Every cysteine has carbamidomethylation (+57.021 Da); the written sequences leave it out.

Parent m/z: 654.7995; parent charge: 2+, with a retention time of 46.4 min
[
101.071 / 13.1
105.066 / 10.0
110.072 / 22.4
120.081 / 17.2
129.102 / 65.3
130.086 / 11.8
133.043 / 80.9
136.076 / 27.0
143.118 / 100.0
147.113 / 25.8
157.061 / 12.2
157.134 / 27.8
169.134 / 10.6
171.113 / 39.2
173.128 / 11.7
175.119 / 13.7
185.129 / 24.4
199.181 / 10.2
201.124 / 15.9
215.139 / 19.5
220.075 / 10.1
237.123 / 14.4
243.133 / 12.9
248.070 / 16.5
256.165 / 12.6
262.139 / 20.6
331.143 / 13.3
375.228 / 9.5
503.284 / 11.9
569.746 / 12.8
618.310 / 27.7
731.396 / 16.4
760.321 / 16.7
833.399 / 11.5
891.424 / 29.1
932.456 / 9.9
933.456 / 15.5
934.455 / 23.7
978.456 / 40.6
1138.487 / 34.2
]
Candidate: AVCSCIDQLDK
How sure: very strong, 99%
Calculated monoisotopic mass: 1307.5850 Da
Mass error: -0.4 ppm
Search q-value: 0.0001
Taxon: Giardia intestinalis
Residues the ladder does not order: A1-V2
Ion assignments: 101.07 is Imm-Q; 129.10 is y1-H2O; 130.09 is y1-NH3; 133.04 is Imm-C(cam); 143.12 is a2; 147.11 is y1; 171.11 is b2; 220.08 is int(CS-CO); 248.07 is int(CS); 262.14 is y2; 331.14 is b3; 375.23 is y3; 503.28 is y4; 569.75 is y9^2; 618.31 is y5; 731.40 is y6; 891.42 is y7; 978.46 is y8; 1138.49 is y9

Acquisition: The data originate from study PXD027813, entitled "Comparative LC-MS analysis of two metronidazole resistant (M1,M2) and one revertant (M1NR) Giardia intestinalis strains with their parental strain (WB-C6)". Organism of origin: Giardia lamblia ATCC 50803. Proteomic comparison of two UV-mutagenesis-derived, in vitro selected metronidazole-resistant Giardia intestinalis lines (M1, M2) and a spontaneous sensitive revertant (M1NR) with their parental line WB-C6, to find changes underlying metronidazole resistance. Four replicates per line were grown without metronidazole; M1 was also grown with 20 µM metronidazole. Trophozoites grown to 80% confluence in TYI-S-33, PBS-washed pellets lysed in octyl glucopyranoside/6 M urea, reduced, alkylated, on-filter trypsin digest; label-free 150 min C18 reversed-phase gradient on Q Exactive Plus Orbitrap. Protease for the digest: trypsin. These are HCD spectra acquired on Q Exactive Plus.